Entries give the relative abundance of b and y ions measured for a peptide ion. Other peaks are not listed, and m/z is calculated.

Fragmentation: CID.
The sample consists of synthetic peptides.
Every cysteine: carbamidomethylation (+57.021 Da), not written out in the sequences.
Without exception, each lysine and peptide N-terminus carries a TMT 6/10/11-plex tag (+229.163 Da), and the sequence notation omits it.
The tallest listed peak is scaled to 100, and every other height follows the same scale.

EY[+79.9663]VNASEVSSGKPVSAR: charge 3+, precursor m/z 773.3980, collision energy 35
mz 246.156 i 2 ion y2
mz 333.188 i 10 ion y3
mz 359.213 i 16 ion b1
mz 432.257 i 1 ion y4
mz 472.298 i 13 ion y7++
mz 515.814 i 23 ion y8++
mz 529.309 i 69 ion y5
mz 559.330 i 55 ion y9++
mz 602.242 i 23 ion b2
mz 608.864 i 85 ion y10++
mz 673.385 i 32 ion y11++
mz 701.311 i 19 ion b3
mz 752.420 i 37 ion y13++
mz 809.442 i 24 ion y14++
mz 815.354 i 35 ion b4
mz 858.976 i 16 ion y15++
mz 886.391 i 65 ion b5
mz 895.442 i 100 ion b12++
mz 943.589 i 23 ion y7
mz 973.423 i 6 ion b6
mz 980.491 i 20 ion y16++
mz 993.503 i 28 ion b14++
mz 1030.621 i 22 ion y8
mz 1037.019 i 13 ion b15++
mz 1072.537 i 59 ion b16++
mz 1102.466 i 30 ion b7
mz 1117.653 i 40 ion y9
mz 1201.534 i 17 ion b8
mz 1216.721 i 10 ion y10
mz 1288.566 i 1 ion b9
mz 1345.764 i 4 ion y11
mz 1432.796 i 5 ion y12
mz 1617.876 i 2 ion y14

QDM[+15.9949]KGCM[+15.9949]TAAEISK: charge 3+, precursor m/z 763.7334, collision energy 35
mz 358.229 i 1 ion b1
mz 376.276 i 2 ion y1
mz 463.308 i 6 ion y2
mz 473.256 i 8 ion b2
mz 474.782 i 1 ion y7++
mz 576.392 i 6 ion y3
mz 705.434 i 5 ion y4
mz 721.846 i 100 ion b8++
mz 776.472 i 4 ion y5
mz 792.883 i 2 ion b10++
mz 847.509 i 3 ion y6
mz 857.404 i 4 ion b11++
mz 908.972 i 8 ion y12++
mz 913.946 i 5 ion b12++
mz 948.556 i 2 ion y7
mz 957.462 i 1 ion b13++
mz 966.486 i 2 ion y13++
mz 1034.570 i 5 ion b5

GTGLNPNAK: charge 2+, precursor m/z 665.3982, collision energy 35
mz 287.192 i 11 ion b1
mz 376.276 i 34 ion y1
mz 388.239 i 9 ion b2
mz 443.271 i 2 ion y6++
mz 445.261 i 15 ion b3
mz 447.313 i 21 ion y2
mz 471.782 i 2 ion y7++
mz 522.306 i 2 ion y8++
mz 558.345 i 37 ion b4
mz 561.356 i 8 ion y3
mz 658.409 i 100 ion y4
mz 672.388 i 64 ion b5
mz 769.441 i 4 ion b6
mz 772.451 i 33 ion y5
mz 883.484 i 14 ion b7
mz 885.536 i 4 ion y6
mz 942.557 i 24 ion y7
mz 954.521 i 22 ion b8
mz 1043.605 i 7 ion y8